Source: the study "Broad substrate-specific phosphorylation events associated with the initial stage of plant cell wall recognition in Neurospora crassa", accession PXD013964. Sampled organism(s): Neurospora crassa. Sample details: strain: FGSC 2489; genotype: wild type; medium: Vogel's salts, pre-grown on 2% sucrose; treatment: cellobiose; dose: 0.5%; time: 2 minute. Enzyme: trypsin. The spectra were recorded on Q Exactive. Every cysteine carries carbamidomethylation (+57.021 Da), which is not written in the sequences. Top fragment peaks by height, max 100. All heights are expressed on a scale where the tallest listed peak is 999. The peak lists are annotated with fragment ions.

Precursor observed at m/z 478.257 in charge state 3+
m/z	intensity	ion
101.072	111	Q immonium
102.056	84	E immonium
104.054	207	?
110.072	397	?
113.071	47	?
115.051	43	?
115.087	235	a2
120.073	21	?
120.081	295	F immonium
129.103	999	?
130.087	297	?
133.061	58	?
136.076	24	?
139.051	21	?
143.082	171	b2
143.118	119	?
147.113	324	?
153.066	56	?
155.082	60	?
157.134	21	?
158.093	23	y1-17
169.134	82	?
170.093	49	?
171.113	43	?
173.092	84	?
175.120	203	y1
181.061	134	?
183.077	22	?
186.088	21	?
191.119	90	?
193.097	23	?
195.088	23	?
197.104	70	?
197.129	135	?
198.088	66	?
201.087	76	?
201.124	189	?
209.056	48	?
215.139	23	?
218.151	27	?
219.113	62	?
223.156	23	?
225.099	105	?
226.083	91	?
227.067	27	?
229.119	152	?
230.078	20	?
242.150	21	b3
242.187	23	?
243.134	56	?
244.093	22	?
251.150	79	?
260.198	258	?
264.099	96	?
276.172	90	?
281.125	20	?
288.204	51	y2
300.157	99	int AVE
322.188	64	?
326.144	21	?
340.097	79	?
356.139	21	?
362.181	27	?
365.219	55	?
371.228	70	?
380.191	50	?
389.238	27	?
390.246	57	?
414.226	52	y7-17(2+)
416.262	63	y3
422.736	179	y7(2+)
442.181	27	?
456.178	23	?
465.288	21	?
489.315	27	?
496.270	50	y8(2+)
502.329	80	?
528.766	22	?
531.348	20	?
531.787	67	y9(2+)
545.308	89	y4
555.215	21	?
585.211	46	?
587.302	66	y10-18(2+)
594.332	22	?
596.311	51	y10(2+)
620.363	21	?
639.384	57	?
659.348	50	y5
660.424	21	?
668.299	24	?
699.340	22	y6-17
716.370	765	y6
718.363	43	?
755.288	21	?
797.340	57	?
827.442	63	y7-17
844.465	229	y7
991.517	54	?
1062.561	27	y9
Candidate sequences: {"AAVEAFKGNEQLR": "99%"}
Modifications: none; Calculated mass: 1431.7470 Da; Intensity explained: 33%; Bonds covered: 11 of 12; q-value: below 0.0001; Protein match: 3-hydroxyanthranilate 3,4-dioxygenase (bna1, Q7SDX3); Residues: 144-156; Protein's organism: Neurospora crassa; Neutral mass: 1431.749 Da; Order taken from the database: none